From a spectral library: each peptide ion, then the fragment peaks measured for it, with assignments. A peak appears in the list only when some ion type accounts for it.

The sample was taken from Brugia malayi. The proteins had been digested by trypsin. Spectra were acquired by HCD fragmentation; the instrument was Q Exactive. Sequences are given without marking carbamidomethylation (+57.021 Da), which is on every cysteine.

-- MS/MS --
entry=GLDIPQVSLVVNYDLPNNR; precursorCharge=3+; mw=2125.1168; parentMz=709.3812
101.07/9 (immonium Q),
136.08/100 (immonium Y),
143.12/72 (a2),
171.11/33 (b2),
175.12/21 (y1),
286.14/45 (b3),
325.19/28 (internal-PQV),
371.23/10 (a4),
381.21/10 (b4-H2O),
399.22/9 (b4),
483.23/11 (y4-NH3),
500.26/50 (y4),
613.34/39 (y5),
728.37/21 (y6),
891.43/11 (y7),
1005.47/13 (y8),
1104.53/11 (y9)
P(correct): 99%